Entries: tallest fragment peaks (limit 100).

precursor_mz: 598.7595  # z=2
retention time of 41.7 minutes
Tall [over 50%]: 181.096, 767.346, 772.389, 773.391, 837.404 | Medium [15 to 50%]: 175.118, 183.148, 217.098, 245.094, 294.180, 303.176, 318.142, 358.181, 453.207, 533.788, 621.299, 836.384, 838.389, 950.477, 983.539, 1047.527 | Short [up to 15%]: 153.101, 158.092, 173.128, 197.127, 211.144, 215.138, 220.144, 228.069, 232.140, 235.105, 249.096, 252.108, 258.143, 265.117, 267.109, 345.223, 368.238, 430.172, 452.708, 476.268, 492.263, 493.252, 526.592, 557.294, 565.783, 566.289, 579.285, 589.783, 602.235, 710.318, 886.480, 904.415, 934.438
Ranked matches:
- YEHGMFEQR (high, 99%)
Molecular formula: C52H73N15O16S; Error: -3.0 ppm; Bonds covered: 6 of 8; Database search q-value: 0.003; Precursor neutral mass: 1195.504 Da; Order taken from the database: Y1-E2, F6-E7
What each peak is: 175.118 (y1) | 303.176 (y2) | 579.285 (y4) | 710.318 (y5) | 767.346 (y6) | 904.415 (y7) | 452.708 (y7++) | 430.172 (b3) | 158.092 (y1-NH3) | 265.117 (a2) | 453.207 (y7++ isotope)

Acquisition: Proteolysis was carried out with trypsin. For these measurements the instrument was Q Exactive.